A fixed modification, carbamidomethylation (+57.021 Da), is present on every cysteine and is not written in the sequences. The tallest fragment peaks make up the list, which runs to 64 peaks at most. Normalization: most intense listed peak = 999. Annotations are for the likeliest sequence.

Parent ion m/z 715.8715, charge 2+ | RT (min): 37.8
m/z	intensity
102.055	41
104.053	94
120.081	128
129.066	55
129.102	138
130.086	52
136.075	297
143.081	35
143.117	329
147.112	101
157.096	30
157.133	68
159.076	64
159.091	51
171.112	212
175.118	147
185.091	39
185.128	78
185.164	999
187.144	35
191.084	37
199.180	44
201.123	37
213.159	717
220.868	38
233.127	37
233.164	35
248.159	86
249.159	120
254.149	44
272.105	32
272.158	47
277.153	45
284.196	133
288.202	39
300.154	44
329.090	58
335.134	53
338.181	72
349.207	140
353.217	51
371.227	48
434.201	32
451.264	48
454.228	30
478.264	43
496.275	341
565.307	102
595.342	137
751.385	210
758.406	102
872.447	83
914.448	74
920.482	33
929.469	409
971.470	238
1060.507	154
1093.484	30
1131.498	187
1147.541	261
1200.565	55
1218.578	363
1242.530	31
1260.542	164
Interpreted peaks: {"y1 +K": 147.112, "y2 +T": 248.159, "y3 +T": 349.207, "y4 +F": 496.275, "y5 +V": 595.342, "y6 +Y": 758.406, "y7 +N": 872.447, "y8 +G": 929.469, "y9 +M": 1060.507, "y10 +S": 1147.541, "y11 +A": 1218.578, "b2 +VL": 213.159, "b3 +A": 284.196, "b4 +S": 371.227, "y1-H2O": 129.102, "y1-NH3": 130.086, "y4-H2O": 478.264, "y11-H2O": 1200.565, "b4-H2O": 353.217, "a2": 185.164, "internal-LA-CO": 157.133, "internal-AS": 159.076, "internal-LA": 185.128, "internal-LAS-H2O": 254.149, "internal-LAS": 272.158, "internal-GNY": 335.134, "internal-GNYV": 434.201, "imm M": 104.053, "imm F": 120.081, "imm Y": 136.075}
Proposed peptide: VLASMGNYVFTTK - secure
Formula: C65H103N15O19S
Monoisotopic mass: 1429.7275 Da
Intensity explained: 66%
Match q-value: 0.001
Measured neutral mass: 1429.728 Da
Order not shown by the fragments: V1-L2

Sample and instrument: Sample conditions: organism: Homo sapiens; material: ancient dental calculus; protein fraction: insoluble (GuHCl). Protein cleavage by trypsin.